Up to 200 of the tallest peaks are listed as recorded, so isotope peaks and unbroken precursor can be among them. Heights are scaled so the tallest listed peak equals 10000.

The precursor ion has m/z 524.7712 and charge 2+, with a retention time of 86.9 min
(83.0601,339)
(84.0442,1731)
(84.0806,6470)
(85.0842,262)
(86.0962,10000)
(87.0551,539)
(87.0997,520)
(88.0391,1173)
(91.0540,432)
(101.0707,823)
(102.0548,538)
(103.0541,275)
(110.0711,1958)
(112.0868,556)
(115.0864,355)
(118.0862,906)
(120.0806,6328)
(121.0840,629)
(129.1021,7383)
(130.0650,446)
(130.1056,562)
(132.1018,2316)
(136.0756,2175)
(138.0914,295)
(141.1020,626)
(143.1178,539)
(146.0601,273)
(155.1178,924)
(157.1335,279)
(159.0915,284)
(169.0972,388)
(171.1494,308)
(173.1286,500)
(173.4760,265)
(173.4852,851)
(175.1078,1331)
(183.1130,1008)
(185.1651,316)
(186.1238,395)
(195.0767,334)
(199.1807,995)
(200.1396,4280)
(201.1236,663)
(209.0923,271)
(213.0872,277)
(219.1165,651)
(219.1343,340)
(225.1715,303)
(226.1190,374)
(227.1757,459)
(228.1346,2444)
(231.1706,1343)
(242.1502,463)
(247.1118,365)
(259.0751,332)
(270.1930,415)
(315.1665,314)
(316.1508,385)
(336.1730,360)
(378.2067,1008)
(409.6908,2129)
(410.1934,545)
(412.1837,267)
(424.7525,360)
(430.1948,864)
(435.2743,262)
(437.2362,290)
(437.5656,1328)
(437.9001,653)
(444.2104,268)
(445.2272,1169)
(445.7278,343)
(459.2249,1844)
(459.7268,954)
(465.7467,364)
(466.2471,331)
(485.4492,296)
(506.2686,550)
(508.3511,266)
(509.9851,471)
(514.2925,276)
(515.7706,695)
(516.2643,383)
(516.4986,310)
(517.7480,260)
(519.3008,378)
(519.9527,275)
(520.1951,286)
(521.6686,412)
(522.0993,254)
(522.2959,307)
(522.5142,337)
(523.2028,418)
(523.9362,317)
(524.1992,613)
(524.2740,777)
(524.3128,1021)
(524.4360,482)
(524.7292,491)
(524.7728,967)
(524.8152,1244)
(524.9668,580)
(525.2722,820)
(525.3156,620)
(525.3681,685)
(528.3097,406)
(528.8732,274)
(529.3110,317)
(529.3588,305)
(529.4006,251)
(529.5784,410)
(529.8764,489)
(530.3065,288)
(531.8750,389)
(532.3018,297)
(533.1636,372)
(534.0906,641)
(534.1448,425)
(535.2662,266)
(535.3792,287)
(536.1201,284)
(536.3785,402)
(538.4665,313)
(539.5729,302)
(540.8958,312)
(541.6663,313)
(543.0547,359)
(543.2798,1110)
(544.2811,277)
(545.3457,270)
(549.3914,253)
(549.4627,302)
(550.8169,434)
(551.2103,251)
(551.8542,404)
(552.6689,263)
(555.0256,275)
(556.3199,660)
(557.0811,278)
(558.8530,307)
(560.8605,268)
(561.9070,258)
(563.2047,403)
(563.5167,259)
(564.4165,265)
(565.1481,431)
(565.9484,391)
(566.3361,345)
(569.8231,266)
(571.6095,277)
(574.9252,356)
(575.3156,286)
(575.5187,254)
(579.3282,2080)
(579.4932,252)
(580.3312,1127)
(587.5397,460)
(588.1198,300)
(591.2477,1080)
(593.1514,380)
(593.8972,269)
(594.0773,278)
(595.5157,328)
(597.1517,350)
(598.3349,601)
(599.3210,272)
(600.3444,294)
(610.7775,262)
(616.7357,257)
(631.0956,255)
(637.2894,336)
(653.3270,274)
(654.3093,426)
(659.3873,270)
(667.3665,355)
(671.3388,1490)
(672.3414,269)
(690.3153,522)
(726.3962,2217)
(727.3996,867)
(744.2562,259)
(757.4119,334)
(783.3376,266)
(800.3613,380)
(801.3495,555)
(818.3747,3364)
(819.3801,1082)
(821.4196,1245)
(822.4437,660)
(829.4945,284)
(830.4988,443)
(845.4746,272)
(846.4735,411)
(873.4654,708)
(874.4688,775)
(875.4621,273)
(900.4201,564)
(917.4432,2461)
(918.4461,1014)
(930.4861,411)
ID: NLSDLQM[Oxidation]VL - 99%
Backbone bonds with an ion: 7 of 8; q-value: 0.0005; Neutral mass: 1047.528 Da
Interpreted peaks: y1 (132.1018) | y2 (231.1706) | y3 (378.2067) | y4 (506.2686) | b2 (228.1346) | b3 (315.1665) | b4 (430.1948) | b5 (543.2798) | b6 (671.3388) | b7 (818.3747) | b8 (917.4432) | y7-CH4SO (757.4119) | b4-H2O (412.1837) | b6-H2O (653.3270) | b6-NH3 (654.3093) | b7-H2O (800.3613) | b7-NH3 (801.3495) | b8-NH3 (900.4201) | a1 (87.0551) | a2 (200.1396) | parent-H2O(2+) (515.7706) | parent-NH3(2+) (516.2643) | parent(2+) (524.7728) | internal LSD (316.1508) | internal SDLQ (444.2104) | Q-NH3 immonium (84.0442) | L/I immonium (86.0962) | D immonium (88.0391) | Q immonium (101.0707) | L/I immonium isotope (87.0997) | parent(2+) isotope (525.2722) | b5 isotope (544.2811) | b6 isotope (672.3414) | b7 isotope (819.3801) | b8 isotope (918.4461)

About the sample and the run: In terms of species, the sample is from Homo sapiens. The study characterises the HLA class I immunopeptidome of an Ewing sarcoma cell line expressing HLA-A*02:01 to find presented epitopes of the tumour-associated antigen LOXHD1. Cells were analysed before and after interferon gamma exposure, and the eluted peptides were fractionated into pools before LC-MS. Conditions of this sample: run type: fraction series; strain: SK-N-MC expressing HLA-A*02:01; material: cells; health: Ewing sarcoma; treatment: interferon gamma; dose: 100 IU/mL; time: 24 h; extract: HLA class I peptides (bb7.2 immunoprecipitation); fraction: 10. Which protease was used? None; the peptides were measured undigested. Which instrument and fragmentation? Orbitrap Fusion and HCD.